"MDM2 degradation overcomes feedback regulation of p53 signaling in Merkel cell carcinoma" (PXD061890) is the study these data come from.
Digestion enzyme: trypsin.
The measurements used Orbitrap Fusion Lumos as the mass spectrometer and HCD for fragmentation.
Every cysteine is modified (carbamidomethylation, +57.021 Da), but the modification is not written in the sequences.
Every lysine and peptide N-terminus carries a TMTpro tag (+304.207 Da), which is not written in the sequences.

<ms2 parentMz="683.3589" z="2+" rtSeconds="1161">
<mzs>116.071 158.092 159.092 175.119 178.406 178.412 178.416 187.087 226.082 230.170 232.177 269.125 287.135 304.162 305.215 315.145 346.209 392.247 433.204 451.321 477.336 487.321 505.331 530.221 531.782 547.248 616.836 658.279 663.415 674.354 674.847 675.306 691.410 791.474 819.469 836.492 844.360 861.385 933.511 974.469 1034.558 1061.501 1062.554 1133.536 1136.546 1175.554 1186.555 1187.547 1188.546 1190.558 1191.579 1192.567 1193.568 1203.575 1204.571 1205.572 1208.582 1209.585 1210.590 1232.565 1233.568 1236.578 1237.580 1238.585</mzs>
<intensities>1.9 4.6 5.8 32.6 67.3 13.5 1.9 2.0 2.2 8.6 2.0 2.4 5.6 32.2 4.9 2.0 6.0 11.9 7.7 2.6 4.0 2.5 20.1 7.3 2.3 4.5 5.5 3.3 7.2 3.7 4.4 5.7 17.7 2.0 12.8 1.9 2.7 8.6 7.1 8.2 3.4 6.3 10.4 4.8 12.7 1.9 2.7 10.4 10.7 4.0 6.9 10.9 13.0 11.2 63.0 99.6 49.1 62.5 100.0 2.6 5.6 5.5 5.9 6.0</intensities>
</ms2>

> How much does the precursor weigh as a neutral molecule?
Mass (neutral) 1364.703 Da, computed as (m/z − 1.00728) × 2.

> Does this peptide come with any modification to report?
No modifications to list.

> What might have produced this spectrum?
SLWQNEER, almost certain, 99%

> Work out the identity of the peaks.
- 175.119: y1
- 304.162: y2
- 505.331: b2
- 691.410: b3
- 819.469: b4
- 392.247: b1
- 1062.554: b6
- 861.385: y6
- 974.469: y7
- 433.204: y3
- 530.221: y4-NH3
- 663.415: a3
- 933.511: b5
- 159.092: imm. W
- 675.306: y5
- 287.135: y2-NH3
- 305.215: intact tag
- 158.092: y1-NH3
- 547.248: y4
- 674.847: p-NH3++
- 477.336: a2
- 674.354: p-H2O++
- 1034.558: a6
- 658.279: y5-NH3
- 844.360: y6-NH3
- 487.321: b2-H2O
- 791.474: a4